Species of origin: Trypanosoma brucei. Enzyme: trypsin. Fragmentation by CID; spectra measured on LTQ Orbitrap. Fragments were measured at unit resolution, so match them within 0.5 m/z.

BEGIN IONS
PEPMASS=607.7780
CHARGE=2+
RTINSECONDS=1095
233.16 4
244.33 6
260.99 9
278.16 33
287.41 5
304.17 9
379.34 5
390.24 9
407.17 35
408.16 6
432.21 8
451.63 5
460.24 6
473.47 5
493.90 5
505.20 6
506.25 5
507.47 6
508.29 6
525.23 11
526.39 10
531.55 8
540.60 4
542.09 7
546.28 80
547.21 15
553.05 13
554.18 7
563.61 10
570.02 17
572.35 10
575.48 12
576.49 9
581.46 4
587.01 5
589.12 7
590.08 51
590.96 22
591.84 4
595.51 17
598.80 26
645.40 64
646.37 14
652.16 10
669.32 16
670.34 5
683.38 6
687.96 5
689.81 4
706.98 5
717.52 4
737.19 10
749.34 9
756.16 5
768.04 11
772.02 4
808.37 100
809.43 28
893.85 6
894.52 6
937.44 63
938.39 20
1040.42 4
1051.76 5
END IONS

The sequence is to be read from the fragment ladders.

The neutral mass is 1213.541 Da for the 2+ precursor at m/z 607.7780.

y series | from C-terminus | start H2O + H+ (19.018):
y2 304.17: +285.15 = a gap that could be E + R, or V + W
y3 432.21: +128.04 = K/Q
y4 546.28: +114.07 = N
y5 645.40: +99.12 = V
y6 808.37: +162.97 = Y
y7 937.44: +129.07 = E
How far from the last y ion to MH+? 277.11 = a gap that could be N + Y

b series, N-terminal end first, starting from the mass of a proton (1.007):
b2 278.16: +277.15 = a gap that could be N + Y
b3 407.17: +129.01 = E
b5 669.32: +262.15 = a gap that could be D + F, or D + M(+15.99), or M + M, or V + Y
b(n) 1040.42: +371.10 = an unread stretch
From: last b ion; to: whole peptide (MH+ - H2O); difference: 156.12 = R

Joining the ladders at b 1040.42 and y 304.17: 129.03 = E

Combined: <gap 277.15>EYVN(K/Q)ER. These steps give only the mass of each gap.

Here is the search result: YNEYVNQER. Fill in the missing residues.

The gap of 277.15 is YN, calculated 277.106.
Total: 1213.536 Da calculated, 1213.541 Da from the precursor.

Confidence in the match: 99%
Fragment matches: 260.99 (b2-NH3) | 278.16 (b2) | 304.17 (y2) | 390.24 (b3-NH3) | 407.17 (b3) | 408.16 (b3 M+1) | 432.21 (y3) | 546.28 (y4) | 547.21 (y4 M+1) | 598.80 (prec-H2O++) | 645.40 (y5) | 646.37 (y5 M+1) | 669.32 (b5) | 670.34 (b5 M+1) | 808.37 (y6) | 809.43 (y6 M+1) | 894.52 (b7-NH3) | 937.44 (y7) | 938.39 (y7 M+1) | 1040.42 (b8)